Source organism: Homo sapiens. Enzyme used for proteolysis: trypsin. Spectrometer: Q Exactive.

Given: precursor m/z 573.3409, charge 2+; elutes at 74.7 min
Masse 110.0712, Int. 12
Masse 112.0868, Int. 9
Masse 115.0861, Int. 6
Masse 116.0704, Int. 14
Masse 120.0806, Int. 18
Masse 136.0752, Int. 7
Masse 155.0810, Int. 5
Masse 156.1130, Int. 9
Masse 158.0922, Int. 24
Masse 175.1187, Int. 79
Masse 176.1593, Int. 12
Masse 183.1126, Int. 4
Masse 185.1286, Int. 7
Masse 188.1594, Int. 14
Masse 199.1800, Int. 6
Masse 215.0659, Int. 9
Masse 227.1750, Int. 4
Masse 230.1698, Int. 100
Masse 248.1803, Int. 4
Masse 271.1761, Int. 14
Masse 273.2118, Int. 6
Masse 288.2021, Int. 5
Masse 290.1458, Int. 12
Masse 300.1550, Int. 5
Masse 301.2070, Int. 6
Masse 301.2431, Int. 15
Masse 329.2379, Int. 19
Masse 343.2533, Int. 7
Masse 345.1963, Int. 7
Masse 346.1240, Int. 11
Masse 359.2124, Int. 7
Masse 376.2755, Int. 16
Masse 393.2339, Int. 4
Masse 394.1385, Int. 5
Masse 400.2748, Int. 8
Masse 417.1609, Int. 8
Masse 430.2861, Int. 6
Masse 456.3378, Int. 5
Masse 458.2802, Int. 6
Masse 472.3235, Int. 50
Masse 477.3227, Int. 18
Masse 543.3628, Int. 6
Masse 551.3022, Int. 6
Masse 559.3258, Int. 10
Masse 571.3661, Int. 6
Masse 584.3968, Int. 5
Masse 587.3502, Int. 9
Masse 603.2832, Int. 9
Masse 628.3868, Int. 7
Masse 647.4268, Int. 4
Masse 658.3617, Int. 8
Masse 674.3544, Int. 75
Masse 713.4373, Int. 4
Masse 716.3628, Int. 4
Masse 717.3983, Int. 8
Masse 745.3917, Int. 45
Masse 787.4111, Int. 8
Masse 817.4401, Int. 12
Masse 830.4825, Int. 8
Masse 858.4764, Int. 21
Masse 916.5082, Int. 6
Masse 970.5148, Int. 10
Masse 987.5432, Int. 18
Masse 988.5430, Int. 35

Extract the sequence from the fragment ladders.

The 2+ precursor at m/z 573.3409 corresponds to a neutral mass of 1144.667 Da.

y-ion ladder, read starting at the C-terminus, from H2O plus a proton (19.018):
y1 175.1187: +156.1009 = R
y2 288.2021: +113.0834 = L/I
y4 472.3235: +184.1214 = a gap, perhaps A + L/I
y5 587.3502: +115.0267 = D
y7 817.4401: +230.0899 = a gap, perhaps E + T, or M + V
The gap from the last y ion to the whole peptide (MH+) is 328.23, which corresponds to V with the terminal +229.16

b-ion ladder, read starting at the N-terminus, from a single proton (1.007):
b1 329.2379: +328.2306 = V with the terminal +229.16
b2 430.2861: +101.0482 = T
b3 559.3258: +129.0397 = E
b4 674.3544: +115.0286 = D
b5 745.3917: +71.0373 = A
b6 858.4764: +113.0847 = L/I
From the last b ion to the whole peptide (MH+, less water): 269.19 = a gap, perhaps L/I + R

Matched to [+229.1629]-VTEDALIR, 1144.665 Da calc. Caveat: nothing in these steps tells L from I.

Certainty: 0.99
Matched peaks: Imm-R-NH3 112.0868, y1-NH3 158.0922, y1 175.1187, AL internal 185.1286, LI-CO internal 199.1800, LI internal 227.1750, tag ion 230.1698, y2-NH3 271.1761, y2 288.2021, DAL internal 300.1550, a1 301.2431, b1 329.2379, TED internal 346.1240, TEDA internal 417.1609, b2 430.2861, y4 472.3235, b3 559.3258, y5 587.3502, b4 674.3544, a5 717.3983, b5 745.3917, y7 817.4401, a6 830.4825, b6 858.4764